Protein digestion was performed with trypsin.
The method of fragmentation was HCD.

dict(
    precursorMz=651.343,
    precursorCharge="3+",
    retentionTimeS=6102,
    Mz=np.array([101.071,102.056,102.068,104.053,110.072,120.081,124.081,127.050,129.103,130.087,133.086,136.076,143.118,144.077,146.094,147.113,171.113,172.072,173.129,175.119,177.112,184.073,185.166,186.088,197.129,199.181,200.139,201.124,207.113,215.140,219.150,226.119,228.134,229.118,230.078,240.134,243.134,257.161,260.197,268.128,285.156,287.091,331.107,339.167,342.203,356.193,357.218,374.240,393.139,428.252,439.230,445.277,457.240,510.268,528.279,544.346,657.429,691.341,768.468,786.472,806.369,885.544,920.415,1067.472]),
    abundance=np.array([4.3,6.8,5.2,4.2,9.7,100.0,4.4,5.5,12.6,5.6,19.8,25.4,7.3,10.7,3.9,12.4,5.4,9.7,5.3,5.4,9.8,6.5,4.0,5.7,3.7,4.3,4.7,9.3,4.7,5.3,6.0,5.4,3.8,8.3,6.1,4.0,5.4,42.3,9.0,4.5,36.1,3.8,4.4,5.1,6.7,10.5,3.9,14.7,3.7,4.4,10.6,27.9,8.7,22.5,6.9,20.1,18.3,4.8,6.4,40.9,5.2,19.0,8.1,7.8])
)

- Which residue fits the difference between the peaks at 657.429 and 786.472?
  The step is 129.043; glutamate (E) has residue mass 129.043 and matches it.

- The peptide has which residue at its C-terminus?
  K, lysine.

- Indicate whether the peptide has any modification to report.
  Yes, list carbamidomethylation on the N-terminus.

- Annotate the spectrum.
  y1 +K: 147.113
y2 +L: 260.197
y3 +N: 374.240
y4 +A: 445.277
y5 +V: 544.346
y6 +L: 657.429
y7 +E: 786.472
y8 +V: 885.544
b1 +(cam)-N: 172.072
b2 +L: 285.156
b3 +A: 356.193
b4 +T: 457.240
b5 +A: 528.279
b6 +Y: 691.341
b7 +D: 806.369
b8 +N: 920.415
b9 +F: 1067.472
y1-H2O: 129.103
y1-NH3: 130.087
y3-NH3: 357.218
y4-NH3: 428.252
y7-H2O: 768.468
b2-NH3: 268.128
b3-NH3: 339.167
b4-H2O: 439.230
b5-H2O: 510.268
a1: 144.077
a2: 257.161
int. VA-CO: 143.118
int. VA: 171.113
int. AN: 186.088
int. NL-CO: 200.139
int. VE-CO: 201.124
int. EL-CO: 215.140
int. NL: 228.134
int. VE: 229.118
int. DN: 230.078
int. EL: 243.134
int. VEL: 342.203
int. YDN: 393.139
imm. E: 102.056
imm. F: 120.081
imm. Y: 136.076

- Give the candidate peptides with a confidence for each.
  (cam)-NLATAYDNFVELVANLK (fairly confident, 85%)